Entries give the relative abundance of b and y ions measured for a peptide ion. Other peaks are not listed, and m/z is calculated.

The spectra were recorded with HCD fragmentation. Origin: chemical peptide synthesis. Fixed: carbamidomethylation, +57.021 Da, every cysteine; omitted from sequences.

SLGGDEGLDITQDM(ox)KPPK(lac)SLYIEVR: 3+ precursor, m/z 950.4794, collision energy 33
175.119 21.36 = y1 / 201.123 18.21 = b2 / 258.145 6.13 = b3 / 274.187 18.38 = y2 / 315.166 3.87 = b4 / 403.230 5.47 = y3 / 430.193 5.09 = b5 / 516.314 4.89 = y4 /
559.236 2.92 = b6 / 588.835 3.86 = y9 2+ / 637.361 24.76 = y10 2+ / 679.377 6.16 = y5 / 701.409 7.32 = y11 2+ / 774.926 2.84 = y12 2+ / 879.493 7.19 = y7 / 896.469 3.62 = y14 2+ /
946.993 17.08 = y15 2+ / 1003.535 7.65 = y16 2+ / 1061.048 9.39 = y17 2+ / 1146.101 9.09 = y19 2+ / 1176.662 13.85 = y9 / 1210.623 6.96 = y20 2+ / 1273.715 100.00 = y10 / 1325.157 8.87 = y23 2+ /
1401.810 4.94 = y11 / 1548.845 4.81 = y12 / 1663.872 3.34 = y13

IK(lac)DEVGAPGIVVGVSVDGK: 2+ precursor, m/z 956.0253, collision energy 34
147.113 7.35 = y1 / 204.134 16.38 = y2 / 314.207 54.25 = b2 / 319.161 19.19 = y3 / 418.230 6.42 = y4 / 429.234 33.59 = b3 / 505.262 42.31 = y5 / 558.277 24.02 = b4 /
604.330 8.71 = y6 / 657.345 4.78 = b5 / 661.352 59.38 = y7 / 714.367 4.46 = b6 / 760.420 35.30 = y8 / 785.404 9.27 = b7 / 854.462 4.92 = b17 2+ / 859.488 25.15 = y9 /
972.572 4.17 = y10 / 1052.562 36.52 = b10 / 1126.647 100.00 = y12 / 1197.684 12.92 = y13 / 1254.705 54.39 = y14 / 1353.774 14.37 = y15 / 1482.816 5.15 = y16 / 1597.843 11.69 = y17

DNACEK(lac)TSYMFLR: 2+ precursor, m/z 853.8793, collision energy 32
175.119 75.29 = y1 / 230.077 100.00 = b2 / 288.203 40.36 = y2 / 301.114 56.69 = b3 / 435.271 34.81 = y3 / 566.312 27.93 = y4 / 703.826 2.32 = y10 2+ / 729.375 23.60 = y5 /
766.823 0.51 = b12 2+ / 816.407 76.95 = y6 / 891.351 1.91 = b7 / 917.455 99.37 = y7 / 1117.571 41.21 = y8 / 1246.614 46.19 = y9

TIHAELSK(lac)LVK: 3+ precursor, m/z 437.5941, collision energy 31
147.113 100.00 = y1 / 176.603 0.22 = b3 2+ / 180.136 3.52 = y3 2+ / 215.139 6.83 = b2 / 246.181 52.00 = y2 / 276.642 15.17 = b5 2+ / 280.194 2.62 = y4 2+ / 323.710 16.69 = y5 2+ /
333.184 2.55 = b6 2+ / 352.198 35.52 = b3 / 359.265 39.82 = y3 / 380.252 1.69 = y6 2+ / 423.235 19.25 = b4 / 476.759 5.06 = b8 2+ / 533.301 0.67 = b9 2+ / 548.822 22.95 = y9 2+ /
552.278 75.39 = b5 / 559.381 54.05 = y4 / 582.835 0.38 = b10 2+ / 605.364 10.32 = y10 2+ / 646.413 83.40 = y5 / 665.362 24.78 = b6 / 752.394 13.21 = b7 / 759.497 10.39 = y6 /
888.540 4.43 = y7 / 952.510 6.04 = b8 / 959.577 8.44 = y8 / 1065.594 2.16 = b9

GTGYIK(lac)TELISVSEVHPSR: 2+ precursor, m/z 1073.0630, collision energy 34
159.076 3.38 = b2 / 175.119 17.04 = y1 / 216.098 5.13 = b3 / 262.151 2.18 = y2 / 359.204 54.79 = y3 / 379.161 25.46 = b4 / 492.245 11.54 = b5 / 496.263 33.67 = y4 /
595.331 18.27 = y5 / 692.361 3.76 = b6 / 724.374 7.91 = y6 / 793.409 4.18 = b7 / 811.406 32.74 = y7 / 827.444 1.82 = y14 2+ / 910.474 22.55 = y8 / 922.452 4.20 = b8 /
997.506 100.00 = y9 / 1035.536 6.87 = b9 / 1110.590 58.35 = y10 / 1148.620 1.67 = b10 / 1223.674 57.42 = y11 / 1334.720 5.72 = b12 / 1352.717 49.71 = y12 / 1453.765 97.22 = y13 /
1653.881 61.38 = y14 / 1766.965 9.77 = y15 / 1786.922 1.78 = b16

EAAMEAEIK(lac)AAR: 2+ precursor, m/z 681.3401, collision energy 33
175.119 16.55 = y1 / 201.087 30.74 = b2 / 246.156 8.84 = y2 / 272.124 39.89 = b3 / 317.193 16.92 = y3 / 403.165 7.56 = b4 / 517.309 30.40 = y4 / 532.207 3.36 = b5 /
603.244 1.66 = b6 / 630.393 35.60 = y5 / 732.287 1.44 = b7 / 759.436 44.46 = y6 / 830.473 100.00 = y7 / 959.516 90.14 = y8 / 1090.556 46.78 = y9 / 1161.593 28.56 = y10 /
1232.630 1.19 = y11

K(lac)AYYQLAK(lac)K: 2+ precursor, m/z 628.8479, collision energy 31
147.113 37.92 = y1 / 272.160 73.19 = b2 / 330.208 2.26 = y5 2+ / 347.229 64.89 = y2 / 418.266 27.27 = y3 / 435.224 62.55 = b3 / 528.790 1.92 = y8 2+ / 531.350 47.97 = y4 /
598.287 5.30 = b4 / 659.409 31.10 = y5 / 726.346 13.06 = b5 / 822.472 55.91 = y6 / 839.430 17.90 = b6 / 910.467 4.65 = b7 / 985.535 100.00 = y7 / 1056.572 36.01 = y8 /
1110.583 1.14 = b8

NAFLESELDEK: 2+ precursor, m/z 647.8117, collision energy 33
147.113 11.24 = y1 / 186.087 56.64 = b2 / 276.155 28.56 = y2 / 333.156 100.00 = b3 / 391.182 33.28 = y3 / 446.240 3.52 = b4 / 504.266 31.25 = y4 / 633.309 13.40 = y5 /
720.341 57.37 = y6 / 849.384 79.35 = y7 / 962.468 93.16 = y8 / 1109.536 73.73 = y9 / 1180.573 2.30 = y10

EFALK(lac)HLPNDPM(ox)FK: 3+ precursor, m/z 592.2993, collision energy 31
147.113 37.35 = y1 / 269.638 11.15 = y4 2+ / 277.118 18.97 = b2 / 294.181 17.30 = y2 / 331.181 1.01 = b5 2+ / 348.155 6.10 = b3 / 384.173 0.38 = y6 2+ / 432.700 17.20 = y7 2+ /
441.217 9.19 = y3 / 456.253 4.93 = b7 2+ / 538.269 100.00 = y4 / 557.771 20.18 = y9 2+ / 561.801 1.11 = b9 2+ / 653.296 3.24 = y5 / 657.829 26.78 = y10 2+ / 661.356 2.05 = b5 /
714.371 8.84 = y11 2+ / 749.890 12.41 = y12 2+ / 767.339 10.88 = y6 / 798.414 2.03 = b6 / 864.392 84.52 = y7 / 977.476 14.07 = y8 / 1114.535 6.76 = y9 / 1237.621 0.41 = b10